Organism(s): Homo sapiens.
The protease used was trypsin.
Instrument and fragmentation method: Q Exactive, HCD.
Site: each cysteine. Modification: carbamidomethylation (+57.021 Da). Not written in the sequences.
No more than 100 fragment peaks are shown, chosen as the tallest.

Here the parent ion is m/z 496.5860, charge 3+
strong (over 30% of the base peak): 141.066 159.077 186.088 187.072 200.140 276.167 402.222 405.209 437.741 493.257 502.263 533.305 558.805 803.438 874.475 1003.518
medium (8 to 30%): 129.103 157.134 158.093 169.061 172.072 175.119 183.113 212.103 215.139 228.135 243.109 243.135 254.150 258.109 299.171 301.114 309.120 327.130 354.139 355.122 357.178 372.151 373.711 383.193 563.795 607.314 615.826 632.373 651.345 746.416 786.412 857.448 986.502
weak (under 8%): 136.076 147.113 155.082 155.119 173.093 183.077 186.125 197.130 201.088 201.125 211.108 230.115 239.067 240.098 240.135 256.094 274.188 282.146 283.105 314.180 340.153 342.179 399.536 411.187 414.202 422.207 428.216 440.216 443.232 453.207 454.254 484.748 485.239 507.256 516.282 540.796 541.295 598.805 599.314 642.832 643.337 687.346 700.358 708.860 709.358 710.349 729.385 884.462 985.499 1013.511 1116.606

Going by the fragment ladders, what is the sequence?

Precursor: m/z 496.5860; charge: 3+; neutral mass: 1486.736 Da.

y-ion series, C-terminus onward, starting at 19.018 (water plus a proton):
y1 175.119: +156.101 = R
y2 276.167: +101.048 = T
y3 405.209: +129.042 = E
y4 533.305: +128.096 = K
y5 632.373: +99.068 = V
y6 746.416: +114.043 = N
y7 803.438: +57.022 = G
y8 874.475: +71.037 = A
y9 1003.518: +129.043 = E
y10 1116.606: +113.088 = L/I
The last y ion falls 371.14 short of MH+, which corresponds to a gap, left open

b ladder (N-terminus first), start = proton (1.007):
b 187.072: +186.065 = a mass that would fit W, or A + D, or E + G
b 258.109: +71.037 = A
b 372.151: +114.042 = N
b 485.239: +113.088 = L/I

That gives <gap 186.065>ANLEAGNVKETR; these steps do not settle the rest. Each L may be isoleucine.

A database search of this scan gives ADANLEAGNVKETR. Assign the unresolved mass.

Gap 186.065 -> AD (186.064)
Calculated mass 1486.738 Da; observed 1486.736 Da.

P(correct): 0.99
Fragment matches:
* 158.093 = y1-NH3+
* 159.077 = a2+
* 169.061 = b2-H2O+
* 172.072 = internal GN
* 173.093 = internal EA-CO
* 175.119 = y1+
* 183.077 = internal EA-H2O
* 186.088 = internal AN
* 187.072 = b2+
* 200.140 = internal NL-CO
* 201.088 = internal EA
* 215.139 = internal LE-CO
* 228.135 = internal NL
* 230.115 = a3+
* 240.098 = b3-H2O+
* 243.109 = internal AGN
* 243.135 = internal LE
* 258.109 = b3+
* 276.167 = y2+
* 299.171 = internal ANL
* 301.114 = internal DAN
* 342.179 = internal AGNV
* 354.139 = b4-H2O+
* 355.122 = b4-NH3+
* 357.178 = internal NLE
* 372.151 = b4+
* 373.711 = y6++
* 402.222 = y7++
* 405.209 = y3+
* 414.202 = internal DANL
* 428.216 = internal ANLE
* 437.741 = y8++
* 485.239 = b5+
* 493.257 = y9-H2O++
* 502.263 = y9++
* 516.282 = y4-NH3+
* 533.305 = y4+
* 558.805 = y10++
* 607.314 = y11-NH3++
* 615.826 = y11++
* 632.373 = y5+
* 642.832 = y12-NH3++
* 643.337 = y12-NH3++ iso1
* 651.345 = y12++
* 708.860 = y13++
* 709.358 = y13++ iso1
* 729.385 = y6-NH3+
* 746.416 = y6+
* 786.412 = y7-NH3+
* 803.438 = y7+
* 857.448 = y8-NH3+
* 874.475 = y8+
* 985.499 = y9-H2O+
* 1003.518 = y9+
* 1116.606 = y10+